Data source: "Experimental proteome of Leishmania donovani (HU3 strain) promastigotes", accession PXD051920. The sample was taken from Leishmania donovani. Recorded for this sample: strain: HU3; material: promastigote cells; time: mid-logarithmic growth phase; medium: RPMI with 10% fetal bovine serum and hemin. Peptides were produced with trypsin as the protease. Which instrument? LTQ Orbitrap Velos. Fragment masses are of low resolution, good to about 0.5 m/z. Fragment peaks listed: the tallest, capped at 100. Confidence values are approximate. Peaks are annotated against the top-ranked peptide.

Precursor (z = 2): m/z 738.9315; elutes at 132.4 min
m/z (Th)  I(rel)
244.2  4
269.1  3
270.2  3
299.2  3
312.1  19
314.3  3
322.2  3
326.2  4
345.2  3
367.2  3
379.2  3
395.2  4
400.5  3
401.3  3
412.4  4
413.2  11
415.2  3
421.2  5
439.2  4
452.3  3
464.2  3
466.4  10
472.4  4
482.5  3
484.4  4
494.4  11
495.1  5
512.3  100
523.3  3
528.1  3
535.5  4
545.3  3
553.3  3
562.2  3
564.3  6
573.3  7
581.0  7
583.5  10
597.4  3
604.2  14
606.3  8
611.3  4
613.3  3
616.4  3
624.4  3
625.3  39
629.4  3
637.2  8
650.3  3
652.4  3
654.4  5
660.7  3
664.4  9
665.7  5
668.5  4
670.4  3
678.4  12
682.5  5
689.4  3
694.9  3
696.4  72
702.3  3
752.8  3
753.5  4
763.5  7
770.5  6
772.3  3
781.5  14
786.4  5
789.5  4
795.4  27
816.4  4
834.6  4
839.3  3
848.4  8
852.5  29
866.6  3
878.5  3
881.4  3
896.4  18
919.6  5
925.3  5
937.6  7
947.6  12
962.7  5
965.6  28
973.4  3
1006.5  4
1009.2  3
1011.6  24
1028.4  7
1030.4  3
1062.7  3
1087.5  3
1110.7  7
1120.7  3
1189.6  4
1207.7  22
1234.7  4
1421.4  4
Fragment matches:
m/z 244.2: y2 +PK
m/z 415.2: y4 +GN
m/z 512.3: y5 +P
m/z 625.3: y6 +L
m/z 696.4: y7 +A
m/z 795.4: y8 +V
m/z 896.4: y9 +T
m/z 1011.6: y10 +D
m/z 1110.7: y11 +V
m/z 1207.7: y12 +P
m/z 604.2: y12 2+
m/z 367.2: b4
m/z 466.4: b5 +V
m/z 682.5: b7 +DT
m/z 781.5: b8 +V
m/z 852.5: b9 +A
m/z 965.6: b10 +L
m/z 1062.7: b11 +P
m/z 494.4: y5-H2O
m/z 678.4: y7-H2O
m/z 878.5: y9-H2O
m/z 1189.6: y12-H2O
m/z 664.4: b7-H2O
m/z 763.5: b8-H2O
m/z 834.6: b9-H2O
m/z 947.6: b10-H2O
m/z 553.3: a6
Peptide: VGLPVDTVALPGNPK - 0.99
Modifications: none
Calculated mass: 1475.8348 Da
Precursor mass error: +9.2 ppm
Bonds covered: 10 of 14
Neutral mass: 1475.848 Da
Order not shown by the fragments: V1-L3, G12-N13, P14-K15